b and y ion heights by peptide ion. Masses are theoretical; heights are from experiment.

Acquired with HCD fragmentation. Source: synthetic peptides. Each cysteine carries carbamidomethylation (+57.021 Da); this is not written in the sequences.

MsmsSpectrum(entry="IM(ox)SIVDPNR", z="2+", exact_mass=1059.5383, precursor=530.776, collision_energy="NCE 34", ions={175.119: (35, "y1"), 251.124: (5, "y4^2"), 261.127: (24, "b2"), 348.159: (13, "b3"), 386.215: (100, "y3"), 474.234: (3, "y8^2"), 501.242: (12, "y4"), 600.310: (27, "y5"), 713.394: (13, "y6"), 800.426: (74, "y7")})

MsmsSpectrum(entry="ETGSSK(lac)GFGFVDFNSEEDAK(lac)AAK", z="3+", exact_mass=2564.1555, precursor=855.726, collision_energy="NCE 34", ions={147.113: (43, "y1"), 218.150: (36, "y2"), 231.098: (11, "b2"), 289.187: (69, "y3"), 375.151: (4, "b4"), 489.303: (55, "y4"), 560.340: (53, "y5"), 662.299: (13, "b6"), 675.367: (53, "y6"), 719.321: (17, "b7"), 804.410: (98, "y7"), 866.389: (17, "b8"), 923.411: (25, "b9"), 933.452: (67, "y8"), 1020.484: (100, "y9"), 1070.479: (20, "b10"), 1134.527: (60, "y10"), 1139.529: (4, "y20^2"), 1169.547: (7, "b11"), 1281.596: (39, "y11"), 1284.574: (18, "b12"), 1396.623: (31, "y12"), 1495.691: (7, "y13")})

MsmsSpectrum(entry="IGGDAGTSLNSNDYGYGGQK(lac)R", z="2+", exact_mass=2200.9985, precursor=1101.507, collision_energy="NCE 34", ions={175.119: (55, "y1"), 560.315: (35, "y4"), 617.337: (72, "y5"), 837.421: (100, "y7"), 1000.485: (89, "y8"), 1115.512: (30, "y9"), 1229.555: (44, "y10"), 1316.587: (65, "y11"), 1430.630: (100, "y12"), 1543.714: (22, "y13"), 1630.746: (70, "y14"), 1788.815: (22, "y16")})

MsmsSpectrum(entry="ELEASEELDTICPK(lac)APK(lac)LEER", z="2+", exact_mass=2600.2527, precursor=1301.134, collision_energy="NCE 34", ions={175.119: (32, "y1"), 243.134: (20, "b2"), 304.162: (17, "y2"), 372.177: (19, "b3"), 433.204: (10, "y3"), 443.214: (7, "b4"), 530.246: (8, "b5"), 546.288: (13, "y4"), 659.288: (9, "b6"), 788.331: (12, "b7"), 843.457: (88, "y6"), 901.415: (5, "b8"), 914.494: (29, "y7"), 1114.610: (5, "y8"), 1211.663: (100, "y9")})